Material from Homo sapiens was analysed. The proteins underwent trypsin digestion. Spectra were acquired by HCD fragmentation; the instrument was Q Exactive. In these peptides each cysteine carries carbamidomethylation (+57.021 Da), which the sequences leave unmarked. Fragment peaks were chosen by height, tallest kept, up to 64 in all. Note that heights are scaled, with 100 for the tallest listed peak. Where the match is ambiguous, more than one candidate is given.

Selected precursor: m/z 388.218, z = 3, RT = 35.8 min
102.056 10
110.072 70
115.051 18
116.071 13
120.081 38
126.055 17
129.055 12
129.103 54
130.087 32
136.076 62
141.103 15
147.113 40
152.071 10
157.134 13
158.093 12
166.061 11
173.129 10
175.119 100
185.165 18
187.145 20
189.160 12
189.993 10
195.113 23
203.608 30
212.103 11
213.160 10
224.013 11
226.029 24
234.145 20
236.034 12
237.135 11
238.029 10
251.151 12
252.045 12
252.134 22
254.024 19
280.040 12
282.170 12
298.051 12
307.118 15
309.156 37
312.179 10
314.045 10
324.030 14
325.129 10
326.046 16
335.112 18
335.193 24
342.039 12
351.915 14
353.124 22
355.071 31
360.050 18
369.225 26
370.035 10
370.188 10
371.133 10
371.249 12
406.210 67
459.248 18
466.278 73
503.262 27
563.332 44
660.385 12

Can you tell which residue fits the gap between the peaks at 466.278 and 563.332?
Here the gap is 97.054, a match for proline (P) with its residue mass of 97.053.

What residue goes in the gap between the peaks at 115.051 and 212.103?
Between the peaks lies a gap of 97.052, matching proline (P), for which the residue mass is 97.053.

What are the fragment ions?
175.119	y1
369.225	y3
466.278	y4
563.332	y5
282.170	y5++
660.385	y6
115.051	b2
212.103	b3
309.156	b4
406.210	b5
503.262	b6
158.093	y1-NH3
252.134	internal-GPP

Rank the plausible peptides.
GGPPPPPPPPPR - 99%

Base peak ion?
The ion y1 accounts for m/z 175.119: the last residue (R), charge 1+.

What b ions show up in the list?
b2, b3, b4, b5 and b6.